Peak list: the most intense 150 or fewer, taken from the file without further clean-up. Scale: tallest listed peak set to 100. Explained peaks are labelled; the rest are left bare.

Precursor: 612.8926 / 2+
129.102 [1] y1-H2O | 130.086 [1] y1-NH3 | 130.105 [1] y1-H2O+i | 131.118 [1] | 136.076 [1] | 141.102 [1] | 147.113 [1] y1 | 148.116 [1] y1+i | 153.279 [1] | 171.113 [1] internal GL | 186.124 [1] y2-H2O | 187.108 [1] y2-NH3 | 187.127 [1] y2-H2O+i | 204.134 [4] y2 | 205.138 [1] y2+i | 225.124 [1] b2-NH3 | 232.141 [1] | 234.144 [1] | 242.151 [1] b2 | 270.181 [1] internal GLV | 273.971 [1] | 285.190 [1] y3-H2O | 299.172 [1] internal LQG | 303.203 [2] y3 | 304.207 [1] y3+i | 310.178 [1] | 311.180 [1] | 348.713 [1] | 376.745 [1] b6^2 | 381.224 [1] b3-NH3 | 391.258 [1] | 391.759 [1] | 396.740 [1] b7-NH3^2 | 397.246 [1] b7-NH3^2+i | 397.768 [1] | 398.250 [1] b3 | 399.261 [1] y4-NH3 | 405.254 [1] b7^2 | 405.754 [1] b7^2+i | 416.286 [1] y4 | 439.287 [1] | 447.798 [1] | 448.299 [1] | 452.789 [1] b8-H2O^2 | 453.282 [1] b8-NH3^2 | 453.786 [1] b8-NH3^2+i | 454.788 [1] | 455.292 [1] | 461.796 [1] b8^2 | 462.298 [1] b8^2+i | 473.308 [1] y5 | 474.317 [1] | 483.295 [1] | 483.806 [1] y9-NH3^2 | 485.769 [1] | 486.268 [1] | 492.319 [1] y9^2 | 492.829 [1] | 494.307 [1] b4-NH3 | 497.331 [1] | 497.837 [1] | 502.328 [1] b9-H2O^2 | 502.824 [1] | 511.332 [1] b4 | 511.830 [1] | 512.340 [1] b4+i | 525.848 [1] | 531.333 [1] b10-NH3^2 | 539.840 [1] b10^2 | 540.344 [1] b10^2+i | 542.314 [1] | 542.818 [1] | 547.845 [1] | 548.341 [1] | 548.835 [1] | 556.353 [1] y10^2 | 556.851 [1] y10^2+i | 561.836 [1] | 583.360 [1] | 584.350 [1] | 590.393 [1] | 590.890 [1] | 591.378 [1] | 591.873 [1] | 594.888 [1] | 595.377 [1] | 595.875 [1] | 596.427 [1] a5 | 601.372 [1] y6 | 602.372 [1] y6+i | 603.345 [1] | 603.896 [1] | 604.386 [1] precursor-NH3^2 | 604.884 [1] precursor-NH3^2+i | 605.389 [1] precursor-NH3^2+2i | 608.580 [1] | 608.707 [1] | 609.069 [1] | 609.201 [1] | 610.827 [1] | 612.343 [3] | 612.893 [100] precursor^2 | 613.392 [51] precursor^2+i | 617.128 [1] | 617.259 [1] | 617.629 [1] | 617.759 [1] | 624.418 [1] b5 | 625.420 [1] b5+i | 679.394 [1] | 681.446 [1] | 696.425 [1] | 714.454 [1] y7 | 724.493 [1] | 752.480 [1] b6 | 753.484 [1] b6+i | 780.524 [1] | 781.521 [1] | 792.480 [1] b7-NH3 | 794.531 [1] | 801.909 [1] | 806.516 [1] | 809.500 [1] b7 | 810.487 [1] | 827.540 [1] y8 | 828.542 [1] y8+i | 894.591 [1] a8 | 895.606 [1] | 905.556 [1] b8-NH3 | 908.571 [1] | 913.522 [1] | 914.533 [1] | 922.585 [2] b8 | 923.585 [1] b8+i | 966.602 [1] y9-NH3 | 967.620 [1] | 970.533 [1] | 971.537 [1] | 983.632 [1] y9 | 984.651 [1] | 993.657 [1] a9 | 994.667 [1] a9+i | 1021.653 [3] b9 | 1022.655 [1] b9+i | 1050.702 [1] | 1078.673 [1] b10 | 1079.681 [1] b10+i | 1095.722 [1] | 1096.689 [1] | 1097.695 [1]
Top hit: LQRLLQGLVGK (confidence 0.99)
Monoisotopic mass: 1223.7714 Da; Matched intensity: 94%; Backbone bonds with an ion: 10 of 10; Observed mass: 1223.771 Da; Order taken from the database: none

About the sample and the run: The sample: run type: standard. Peptides were fragmented with HCD. The peptides are synthetic standards.